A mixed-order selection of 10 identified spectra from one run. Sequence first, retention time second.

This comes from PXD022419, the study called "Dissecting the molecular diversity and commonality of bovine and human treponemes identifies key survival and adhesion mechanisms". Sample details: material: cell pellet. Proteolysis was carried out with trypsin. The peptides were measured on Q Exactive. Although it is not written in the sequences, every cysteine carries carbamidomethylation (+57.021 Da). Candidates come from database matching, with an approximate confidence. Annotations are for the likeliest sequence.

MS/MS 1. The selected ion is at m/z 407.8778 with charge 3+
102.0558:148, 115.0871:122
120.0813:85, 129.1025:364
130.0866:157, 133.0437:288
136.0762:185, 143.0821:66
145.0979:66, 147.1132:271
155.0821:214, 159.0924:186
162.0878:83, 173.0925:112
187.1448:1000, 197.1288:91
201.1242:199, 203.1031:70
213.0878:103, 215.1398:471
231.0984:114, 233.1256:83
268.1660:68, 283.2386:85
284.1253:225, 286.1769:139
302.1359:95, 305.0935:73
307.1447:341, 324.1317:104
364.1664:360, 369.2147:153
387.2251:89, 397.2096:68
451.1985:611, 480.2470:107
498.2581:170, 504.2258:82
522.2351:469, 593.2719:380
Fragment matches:
- immonium E, 102.0558
- int AA-CO, 115.0871
- y1-H2O, 129.1025
- y1-NH3, 130.0866
- immonium C(cam), 133.0437
- int AA, 143.0821
- int AT-CO, 145.0979
- y1, 147.1132
- int AT-H2O, 155.0821
- int AT, 173.0925
- a2, 187.1448
- b2-H2O, 197.1288
- int TE-CO, 203.1031
- int TE-H2O, 213.0878
- b2, 215.1398
- int TE, 231.0984
- b3-H2O, 268.1660
- int ATE-H2O, 284.1253
- b3, 286.1769
- int ATE, 302.1359
- int SGC, 305.0935
- y2, 307.1447
- y3, 364.1664
- b4-H2O, 369.2147
- b4, 387.2251
- y4, 451.1985
- b5-H2O, 498.2581
- y5-H2O, 504.2258
- y5, 522.2351
- y6, 593.2719
Ranking:
1. TIATEIAASGCK	firm, 99%
Recorded at 35.2 min

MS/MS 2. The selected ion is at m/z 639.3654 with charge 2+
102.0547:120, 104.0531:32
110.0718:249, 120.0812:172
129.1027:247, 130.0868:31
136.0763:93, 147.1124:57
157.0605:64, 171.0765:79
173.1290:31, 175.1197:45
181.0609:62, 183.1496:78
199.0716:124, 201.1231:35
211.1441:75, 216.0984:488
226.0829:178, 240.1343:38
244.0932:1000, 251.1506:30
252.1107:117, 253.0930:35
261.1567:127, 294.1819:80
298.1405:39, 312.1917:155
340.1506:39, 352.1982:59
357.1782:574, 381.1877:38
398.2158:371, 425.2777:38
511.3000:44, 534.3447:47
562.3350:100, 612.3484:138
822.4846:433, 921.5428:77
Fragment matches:
- immonium E, 102.0547
- immonium H, 110.0718
- y1-H2O, 129.1027
- y1-NH3, 130.0868
- y1, 147.1124
- int PI-CO, 183.1496
- int PI, 211.1441
- a2, 216.0984
- b2-H2O, 226.0829
- b2, 244.0932
- int IH, 251.1506
- int HN, 252.1107
- y2, 261.1567
- int PIT-H2O, 294.1819
- int PIT, 312.1917
- b3-NH3, 340.1506
- int TIH, 352.1982
- b3, 357.1782
- y3-NH3, 381.1877
- y3, 398.2158
- int PITI, 425.2777
- y4, 511.3000
- int PITIH, 562.3350
- y5, 612.3484
- y7, 822.4846
Ranking:
1. NEIVPITIHNK	firm, 99%
Recorded at 35.1 min

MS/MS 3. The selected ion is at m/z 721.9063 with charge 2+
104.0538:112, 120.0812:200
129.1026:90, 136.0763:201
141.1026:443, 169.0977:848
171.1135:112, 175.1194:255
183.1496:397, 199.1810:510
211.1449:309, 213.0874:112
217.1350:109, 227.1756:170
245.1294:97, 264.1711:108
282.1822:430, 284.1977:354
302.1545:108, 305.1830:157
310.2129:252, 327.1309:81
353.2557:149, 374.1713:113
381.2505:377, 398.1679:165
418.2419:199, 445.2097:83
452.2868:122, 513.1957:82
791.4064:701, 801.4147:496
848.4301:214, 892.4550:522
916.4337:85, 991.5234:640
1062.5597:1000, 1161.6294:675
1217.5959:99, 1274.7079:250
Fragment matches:
- immonium F, 120.0812
- a2, 141.1026
- b2, 169.0977
- int VA, 171.1135
- y1, 175.1194
- int PI-CO, 183.1496
- int PI, 211.1449
- int PF-CO, 217.1350
- int PF, 245.1294
- b3-H2O, 264.1711
- b3, 282.1822
- int IVA, 284.1977
- int PIV, 310.2129
- a4, 353.2557
- int PFE, 374.1713
- b4, 381.2505
- y4, 418.2419
- int PFEA, 445.2097
- b5, 452.2868
- y7, 791.4064
- y8, 892.4550
- y9, 991.5234
- y10, 1062.5597
- y11, 1161.6294
- y12, 1274.7079
Ranking:
1. APIVAVTPFEATAR	firm, 99%
Recorded at 52.7 min

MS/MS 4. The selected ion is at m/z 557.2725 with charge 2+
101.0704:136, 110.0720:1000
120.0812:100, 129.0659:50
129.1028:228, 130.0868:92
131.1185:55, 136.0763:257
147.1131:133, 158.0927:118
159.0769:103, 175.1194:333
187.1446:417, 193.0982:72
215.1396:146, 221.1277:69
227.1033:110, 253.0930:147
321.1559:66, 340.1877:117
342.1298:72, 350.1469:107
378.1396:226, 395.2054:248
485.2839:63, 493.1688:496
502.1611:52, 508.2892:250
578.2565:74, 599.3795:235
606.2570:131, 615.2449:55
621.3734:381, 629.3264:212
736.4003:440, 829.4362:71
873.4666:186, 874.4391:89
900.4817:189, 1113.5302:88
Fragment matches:
- immonium Q, 101.0704
- immonium H, 110.0720
- immonium Y, 136.0763
- y1-NH3, 158.0927
- y1, 175.1194
- int HD, 253.0930
- y2-NH3, 321.1559
- a3, 350.1469
- b3, 378.1396
- y3, 395.2054
- b4, 493.1688
- y4, 508.2892
- a5, 578.2565
- b5, 606.2570
- y5, 621.3734
- y6, 736.4003
- y7, 873.4666
- prec, 1113.5302
Ranking:
1. [Gln->pyro-Glu]-QEHDLLGYR	firm, 99%
Recorded at 42.7 min

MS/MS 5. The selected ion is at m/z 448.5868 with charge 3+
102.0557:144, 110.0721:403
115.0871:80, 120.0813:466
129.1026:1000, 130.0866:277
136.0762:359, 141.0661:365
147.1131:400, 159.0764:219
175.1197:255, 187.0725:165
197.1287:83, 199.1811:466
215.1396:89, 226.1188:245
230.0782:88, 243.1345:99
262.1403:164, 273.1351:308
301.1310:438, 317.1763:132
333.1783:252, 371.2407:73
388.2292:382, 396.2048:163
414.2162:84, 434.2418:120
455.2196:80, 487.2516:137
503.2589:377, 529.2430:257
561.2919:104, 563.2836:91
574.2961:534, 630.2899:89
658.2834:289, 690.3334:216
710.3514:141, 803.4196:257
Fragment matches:
- immonium E, 102.0557
- y1-H2O, 129.1026
- y1-NH3, 130.0866
- y1, 147.1131
- a2, 199.1811
- y2, 262.1403
- y3, 333.1783
- y5, 561.2919
- y6, 690.3334
- y7, 803.4196
Ranking:
1. LIADKLEIDADK	firm, 98%
Likely co-fragmented peptide: HYIDELADNVR/3 at m/z 448.89, with y1 175.1197, b2 301.1310, y3 388.2292, b3 414.2162, y4 503.2589, b4 529.2430, y5 574.2961, b5 658.2834
Recorded at 39.9 min

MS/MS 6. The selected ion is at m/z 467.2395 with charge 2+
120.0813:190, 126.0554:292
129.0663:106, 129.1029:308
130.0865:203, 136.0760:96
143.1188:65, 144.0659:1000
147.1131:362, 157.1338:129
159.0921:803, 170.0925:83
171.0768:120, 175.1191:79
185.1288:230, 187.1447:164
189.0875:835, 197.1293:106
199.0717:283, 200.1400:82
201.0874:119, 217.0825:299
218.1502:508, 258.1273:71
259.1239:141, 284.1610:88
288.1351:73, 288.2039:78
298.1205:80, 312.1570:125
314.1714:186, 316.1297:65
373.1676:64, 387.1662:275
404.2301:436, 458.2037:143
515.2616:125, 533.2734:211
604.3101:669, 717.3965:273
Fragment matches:
- y1-H2O, 129.1029
- y1-NH3, 130.0865
- y1, 147.1131
- int LA-CO, 157.1338
- immonium W, 159.0921
- int LA, 185.1288
- a2, 189.0875
- b2-H2O, 199.0717
- y2-H2O, 200.1400
- int AE, 201.0874
- b2, 217.0825
- y2, 218.1502
- int EW-CO, 288.1351
- int EW-H2O, 298.1205
- b3-H2O, 312.1570
- int LAE, 314.1714
- int EW, 316.1297
- int AEW, 387.1662
- y3, 404.2301
- int AEWA, 458.2037
- y4-H2O, 515.2616
- y4, 533.2734
- y5, 604.3101
- y6, 717.3965
Ranking:
1. DTLAEWAK	firm, 99%
Recorded at 44.0 min

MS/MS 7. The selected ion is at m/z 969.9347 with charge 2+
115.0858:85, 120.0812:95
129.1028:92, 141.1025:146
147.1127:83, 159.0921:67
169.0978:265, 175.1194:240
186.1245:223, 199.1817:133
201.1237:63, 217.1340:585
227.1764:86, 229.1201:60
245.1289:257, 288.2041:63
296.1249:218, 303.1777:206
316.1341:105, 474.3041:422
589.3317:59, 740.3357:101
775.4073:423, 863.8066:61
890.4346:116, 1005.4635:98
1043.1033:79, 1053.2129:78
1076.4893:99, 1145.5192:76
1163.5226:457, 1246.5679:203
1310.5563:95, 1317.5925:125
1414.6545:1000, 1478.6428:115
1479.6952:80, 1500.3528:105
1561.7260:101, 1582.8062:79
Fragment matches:
- immonium F, 120.0812
- immonium W, 159.0921
- y1, 175.1194
- y2, 288.2041
- b3-H2O, 296.1249
- int PAM[Oxidation], 316.1341
- y4, 474.3041
- y5, 589.3317
- y6, 775.4073
- y7, 890.4346
- y8, 1005.4635
- y9, 1076.4893
- y10-H2O, 1145.5192
- y10, 1163.5226
- y11-CH4SO, 1246.5679
- y11, 1310.5563
- y13-CH4SO, 1414.6545
- y13, 1478.6428
- y14-CH4SO, 1561.7260
Ranking:
1. DTPFPAM[Oxidation]SADDWDSVLR	firm, 99%
Recorded at 67.6 min

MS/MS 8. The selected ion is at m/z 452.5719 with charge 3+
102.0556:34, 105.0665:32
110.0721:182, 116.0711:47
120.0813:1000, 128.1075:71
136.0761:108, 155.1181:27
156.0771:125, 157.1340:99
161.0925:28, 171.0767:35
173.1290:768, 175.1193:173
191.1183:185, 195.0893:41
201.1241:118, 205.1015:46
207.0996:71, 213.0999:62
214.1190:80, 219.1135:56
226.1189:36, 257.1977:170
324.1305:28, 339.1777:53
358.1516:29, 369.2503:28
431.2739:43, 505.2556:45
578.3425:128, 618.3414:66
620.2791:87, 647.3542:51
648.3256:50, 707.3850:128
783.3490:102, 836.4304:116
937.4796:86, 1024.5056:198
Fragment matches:
- immonium E, 102.0556
- immonium F, 120.0813
- int LS-CO, 173.1290
- y1, 175.1193
- a2, 191.1183
- int LS, 201.1241
- b2, 219.1135
- y3, 431.2739
- y4, 578.3425
- y5, 707.3850
- y6, 836.4304
- y7, 937.4796
- y8, 1024.5056
Ranking:
1. FALSTEEFQKR	firm, 99%
Recorded at 40.0 min

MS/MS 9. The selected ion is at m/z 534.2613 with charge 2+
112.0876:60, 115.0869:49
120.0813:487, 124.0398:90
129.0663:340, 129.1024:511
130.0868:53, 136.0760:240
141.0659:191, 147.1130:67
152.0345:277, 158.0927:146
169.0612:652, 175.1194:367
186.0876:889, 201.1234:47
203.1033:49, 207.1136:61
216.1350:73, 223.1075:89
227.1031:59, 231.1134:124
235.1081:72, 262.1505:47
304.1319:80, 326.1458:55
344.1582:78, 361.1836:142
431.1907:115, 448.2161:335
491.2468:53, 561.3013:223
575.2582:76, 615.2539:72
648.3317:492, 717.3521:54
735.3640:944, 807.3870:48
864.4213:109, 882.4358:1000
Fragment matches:
- immonium R-NH3, 112.0876
- immonium F, 120.0813
- a2, 158.0927
- b2-NH3, 169.0612
- y1, 175.1194
- b2, 186.0876
- int SL, 201.1234
- int FS-CO, 207.1136
- int FS, 235.1081
- y3-NH3, 344.1582
- y3, 361.1836
- y4-NH3, 431.1907
- y4, 448.2161
- y5, 561.3013
- y6, 648.3317
- y7-H2O, 717.3521
- y7, 735.3640
- y8-H2O, 864.4213
- y8, 882.4358
Ranking:
1. GQFSSLSGER	firm, 99%
Recorded at 29.8 min

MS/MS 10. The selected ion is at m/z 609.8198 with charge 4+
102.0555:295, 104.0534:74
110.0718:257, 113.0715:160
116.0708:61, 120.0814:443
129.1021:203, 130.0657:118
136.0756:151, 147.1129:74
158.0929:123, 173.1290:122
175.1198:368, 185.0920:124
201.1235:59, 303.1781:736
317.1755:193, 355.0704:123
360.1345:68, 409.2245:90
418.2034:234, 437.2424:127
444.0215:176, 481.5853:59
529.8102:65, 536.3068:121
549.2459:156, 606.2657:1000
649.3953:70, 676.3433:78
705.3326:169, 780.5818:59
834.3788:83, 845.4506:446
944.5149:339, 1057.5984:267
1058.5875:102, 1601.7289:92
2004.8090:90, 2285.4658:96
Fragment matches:
- immonium E, 102.0555
- immonium M, 104.0534
- immonium H, 110.0718
- y1-NH3, 158.0929
- a2, 173.1290
- y1, 175.1198
- b2, 201.1235
- y3, 303.1781
- b4, 409.2245
- y4, 418.2034
- int PPLE, 437.2424
- int PPLEV, 536.3068
- y5, 549.2459
- y6, 606.2657
- int PPLEVL, 649.3953
- y7, 705.3326
- y8, 834.3788
- b8, 845.4506
- b9, 944.5149
- b10, 1057.5984
Ranking:
1. SLAHPPLEVLITTTEEVGMDGAR	firm, 99%
Recorded at 84.0 min